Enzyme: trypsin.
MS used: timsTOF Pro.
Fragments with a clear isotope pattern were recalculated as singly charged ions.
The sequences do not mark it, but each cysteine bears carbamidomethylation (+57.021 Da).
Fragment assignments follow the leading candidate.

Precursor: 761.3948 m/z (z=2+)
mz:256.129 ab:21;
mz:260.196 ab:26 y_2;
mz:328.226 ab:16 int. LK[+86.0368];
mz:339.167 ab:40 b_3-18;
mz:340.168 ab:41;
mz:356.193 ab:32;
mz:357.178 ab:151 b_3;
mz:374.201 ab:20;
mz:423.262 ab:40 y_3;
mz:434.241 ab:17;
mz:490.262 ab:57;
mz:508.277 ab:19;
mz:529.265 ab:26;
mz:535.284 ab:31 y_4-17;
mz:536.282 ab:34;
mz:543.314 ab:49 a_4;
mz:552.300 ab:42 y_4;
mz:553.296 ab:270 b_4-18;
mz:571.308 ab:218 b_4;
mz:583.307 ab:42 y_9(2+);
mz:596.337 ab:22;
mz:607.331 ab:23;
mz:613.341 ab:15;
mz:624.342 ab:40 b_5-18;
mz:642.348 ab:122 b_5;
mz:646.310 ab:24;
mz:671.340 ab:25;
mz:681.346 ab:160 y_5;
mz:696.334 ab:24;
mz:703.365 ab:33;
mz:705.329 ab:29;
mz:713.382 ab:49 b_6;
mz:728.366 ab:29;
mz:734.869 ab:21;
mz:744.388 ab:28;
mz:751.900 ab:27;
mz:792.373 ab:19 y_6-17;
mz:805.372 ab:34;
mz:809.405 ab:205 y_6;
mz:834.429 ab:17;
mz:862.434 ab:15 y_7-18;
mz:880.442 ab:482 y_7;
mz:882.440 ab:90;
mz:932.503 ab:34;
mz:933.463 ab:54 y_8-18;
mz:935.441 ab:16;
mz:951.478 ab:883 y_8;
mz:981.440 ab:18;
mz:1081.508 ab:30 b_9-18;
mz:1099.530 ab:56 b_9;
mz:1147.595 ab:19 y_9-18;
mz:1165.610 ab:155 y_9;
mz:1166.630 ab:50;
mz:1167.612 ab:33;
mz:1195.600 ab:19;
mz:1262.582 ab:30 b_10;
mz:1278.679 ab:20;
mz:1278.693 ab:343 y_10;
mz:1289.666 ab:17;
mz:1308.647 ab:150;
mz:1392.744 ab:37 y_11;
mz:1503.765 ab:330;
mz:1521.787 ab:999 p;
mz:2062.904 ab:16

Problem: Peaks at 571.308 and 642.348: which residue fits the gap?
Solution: Spacing 71.040 -> alanine (A), residue mass 71.037.

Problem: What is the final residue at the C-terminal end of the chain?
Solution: Lysine, symbol K.

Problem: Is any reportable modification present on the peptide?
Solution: Yes. Modification(s): hydroxyisobutyrylation on K4.

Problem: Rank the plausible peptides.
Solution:
* ENLK[+86.0368]AAQEEYIK, strong, 90%

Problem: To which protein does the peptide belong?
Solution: Fructose-bisphosphate aldolase A (Aldoa, P05064), residues 319 to 330 (not unique: other genes encoding it, 1).